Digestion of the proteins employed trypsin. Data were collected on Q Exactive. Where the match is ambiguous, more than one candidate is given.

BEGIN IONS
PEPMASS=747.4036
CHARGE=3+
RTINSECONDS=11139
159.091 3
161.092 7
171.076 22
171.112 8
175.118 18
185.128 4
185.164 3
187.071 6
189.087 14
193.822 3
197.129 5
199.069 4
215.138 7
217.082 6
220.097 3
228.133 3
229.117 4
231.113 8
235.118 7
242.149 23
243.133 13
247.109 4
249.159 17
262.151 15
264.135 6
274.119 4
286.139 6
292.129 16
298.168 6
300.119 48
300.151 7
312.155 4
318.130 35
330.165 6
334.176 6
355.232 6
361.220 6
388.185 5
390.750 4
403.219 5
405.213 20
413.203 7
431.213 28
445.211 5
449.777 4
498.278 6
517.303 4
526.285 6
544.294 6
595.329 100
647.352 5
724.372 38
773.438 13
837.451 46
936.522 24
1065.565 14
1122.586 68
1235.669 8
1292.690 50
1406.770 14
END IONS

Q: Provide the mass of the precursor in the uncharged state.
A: Neutral mass = 3 × (m/z − 1.00728) = 2239.189 Da.

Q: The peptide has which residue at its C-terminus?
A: R, arginine.

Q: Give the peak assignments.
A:
m/z 175.118: y1
m/z 262.151: y2
m/z 361.220: y3
m/z 498.278: y4
m/z 595.329: y5
m/z 298.168: y5++
m/z 724.372: y6
m/z 837.451: y7
m/z 936.522: y8
m/z 1065.565: y9
m/z 1122.586: y10
m/z 1235.669: y11
m/z 1292.690: y12
m/z 189.087: b2
m/z 318.130: b3
m/z 431.213: b4
m/z 544.294: b5
m/z 171.076: b2-H2O
m/z 300.119: b3-H2O
m/z 413.203: b4-H2O
m/z 526.285: b5-H2O
m/z 161.092: a2
m/z 403.219: a4
m/z 171.112: internal IG
m/z 187.071: internal GE
m/z 199.069: internal SE-H2O
m/z 215.138: internal EL-CO
m/z 217.082: internal SE
m/z 228.133: internal GIG
m/z 229.117: internal EV
m/z 235.118: internal PH
m/z 242.149: internal LQ
m/z 243.133: internal EL
m/z 264.135: internal QY-CO
m/z 286.139: internal GEV
m/z 292.129: internal QY
m/z 312.155: internal SEL-H2O
m/z 330.165: internal SEL
m/z 334.176: internal YIG
m/z 355.232: internal LLQ
m/z 405.213: internal LQY

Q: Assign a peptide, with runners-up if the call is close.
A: TSELLQYIGIGEVLEPHVSR (confident, 99%)

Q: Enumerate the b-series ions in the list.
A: b2, b3, b4 and b5.